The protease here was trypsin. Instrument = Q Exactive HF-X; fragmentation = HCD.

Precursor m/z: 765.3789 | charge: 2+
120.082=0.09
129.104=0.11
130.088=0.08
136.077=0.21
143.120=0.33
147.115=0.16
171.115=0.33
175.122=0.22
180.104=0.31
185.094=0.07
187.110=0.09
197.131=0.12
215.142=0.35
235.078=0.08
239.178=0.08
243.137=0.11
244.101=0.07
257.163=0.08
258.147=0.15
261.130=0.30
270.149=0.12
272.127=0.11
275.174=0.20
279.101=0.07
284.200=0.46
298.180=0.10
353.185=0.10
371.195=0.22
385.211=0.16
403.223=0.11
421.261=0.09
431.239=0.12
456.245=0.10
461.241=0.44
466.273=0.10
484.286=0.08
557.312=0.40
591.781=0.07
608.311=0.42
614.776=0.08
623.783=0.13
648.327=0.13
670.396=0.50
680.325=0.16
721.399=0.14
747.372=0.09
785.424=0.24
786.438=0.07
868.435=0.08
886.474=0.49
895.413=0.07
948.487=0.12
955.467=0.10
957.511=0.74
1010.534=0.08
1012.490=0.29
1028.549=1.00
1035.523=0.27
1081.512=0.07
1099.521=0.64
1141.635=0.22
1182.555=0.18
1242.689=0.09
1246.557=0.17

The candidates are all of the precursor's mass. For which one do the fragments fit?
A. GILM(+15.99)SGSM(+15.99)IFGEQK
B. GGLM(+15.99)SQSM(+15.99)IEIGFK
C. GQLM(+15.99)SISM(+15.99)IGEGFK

(A)
In terms of matched b and y ions, the counts are 15 for A, 1 for B and 1 for C.

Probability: 99%
Labelled peaks:
120.082 immonium F
129.104 y1-H2O
130.088 y1-NH3
143.120 a2
147.115 y1
171.115 b2
257.163 y2-H2O
258.147 y2-NH3
275.174 y2
284.200 b3
431.239 b4
461.241 y4
591.781 y11-CH4SO^2
608.311 y5
614.776 y11-H2O^2
623.783 y11^2
648.327 y12-CH4SO^2
680.325 y12^2
721.399 y6
868.435 y7
948.487 y9-CH4SO
955.467 y8
1012.490 y9
1035.523 y10-CH4SO
1081.512 y10-H2O
1099.521 y10
1182.555 y11-CH4SO
1246.557 y11